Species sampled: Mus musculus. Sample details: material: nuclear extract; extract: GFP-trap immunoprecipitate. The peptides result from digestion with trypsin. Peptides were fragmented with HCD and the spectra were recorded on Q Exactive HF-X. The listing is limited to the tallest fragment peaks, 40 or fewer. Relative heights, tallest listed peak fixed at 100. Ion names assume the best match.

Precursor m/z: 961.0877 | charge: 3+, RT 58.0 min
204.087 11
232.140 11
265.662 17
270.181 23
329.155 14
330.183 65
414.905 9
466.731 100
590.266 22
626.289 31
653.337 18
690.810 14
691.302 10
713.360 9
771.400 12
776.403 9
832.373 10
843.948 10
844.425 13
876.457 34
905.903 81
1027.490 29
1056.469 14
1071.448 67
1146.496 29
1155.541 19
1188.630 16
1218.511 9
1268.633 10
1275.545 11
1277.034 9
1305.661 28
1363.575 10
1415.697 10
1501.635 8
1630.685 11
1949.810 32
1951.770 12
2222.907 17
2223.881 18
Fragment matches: 466.731 -> y9^2, 905.903 -> y17^2, 1071.448 -> b10, 330.183 -> y6^2, 1949.810 -> b18, 626.289 -> y12^2, 1146.496 -> y22^2, 590.266 -> b5, 265.662 -> y5^2, 2222.907 -> b21, 690.810 -> y13^2, 329.155 -> b3, 1275.545 -> b12, 232.140 -> y2, 1630.685 -> b15, 1363.575 -> y13-17, 832.373 -> y16^2, 1218.511 -> b11, 1277.034 -> y24^2, 1501.635 -> b14
Potential peptides:
1. GRDNFPGPDDFGPEEGFDASDEAARGR: 90%
Calculated mass: 2880.2335 Da
Mass error: +2.7 ppm
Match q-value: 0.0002
Order not fixed by the main ion series: G1-D3, N4-F5, P6-D10, P13-E14, G16-D18, A19-D21, A23-R25, G26-R27